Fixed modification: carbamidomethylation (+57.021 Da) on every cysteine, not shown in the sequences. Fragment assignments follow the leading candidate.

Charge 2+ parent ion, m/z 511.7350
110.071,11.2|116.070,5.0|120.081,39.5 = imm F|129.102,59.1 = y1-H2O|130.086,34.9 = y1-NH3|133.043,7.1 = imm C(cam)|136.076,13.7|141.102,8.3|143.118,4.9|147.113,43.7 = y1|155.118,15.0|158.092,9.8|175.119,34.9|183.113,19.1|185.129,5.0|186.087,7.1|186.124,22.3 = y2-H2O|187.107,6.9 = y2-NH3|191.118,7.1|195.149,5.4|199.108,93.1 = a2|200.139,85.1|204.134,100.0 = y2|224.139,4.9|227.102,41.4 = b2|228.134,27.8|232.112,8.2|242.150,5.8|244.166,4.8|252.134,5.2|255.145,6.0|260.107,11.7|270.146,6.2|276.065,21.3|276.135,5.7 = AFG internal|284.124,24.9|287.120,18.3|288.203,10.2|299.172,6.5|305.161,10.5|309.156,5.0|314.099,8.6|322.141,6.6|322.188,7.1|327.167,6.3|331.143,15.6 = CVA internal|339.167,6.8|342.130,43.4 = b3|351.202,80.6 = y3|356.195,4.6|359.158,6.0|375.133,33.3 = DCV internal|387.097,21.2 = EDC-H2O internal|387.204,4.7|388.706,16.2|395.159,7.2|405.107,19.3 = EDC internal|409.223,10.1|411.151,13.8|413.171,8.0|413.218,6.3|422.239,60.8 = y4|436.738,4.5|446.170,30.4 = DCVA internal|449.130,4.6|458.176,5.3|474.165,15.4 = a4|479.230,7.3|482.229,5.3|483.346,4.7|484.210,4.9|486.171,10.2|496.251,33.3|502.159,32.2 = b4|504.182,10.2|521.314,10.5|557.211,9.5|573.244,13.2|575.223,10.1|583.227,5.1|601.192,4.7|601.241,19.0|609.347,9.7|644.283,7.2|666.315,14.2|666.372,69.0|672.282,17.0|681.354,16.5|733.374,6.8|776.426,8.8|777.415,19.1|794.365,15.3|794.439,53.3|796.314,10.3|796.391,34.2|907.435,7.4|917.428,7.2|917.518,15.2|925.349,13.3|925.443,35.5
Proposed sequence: PEDCVAFGK
Estimated confidence: 0.99
Molecular formula: C44H67N11O15S; Theoretical neutral mass: 1021.4539 Da; Mass error: +1.5 ppm; Organism: Homo sapiens; Observed mass: 1021.455 Da

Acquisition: The sample under study is from Homo sapiens. Experimental condition: clinical group: histologically normal; time: adult; material: adrenal gland; extract: SDS-PAGE gel protein fractionation; method: gel fractionation, LTQ Orbitrap Elite; fraction: 21. Which fragmentation method? HCD.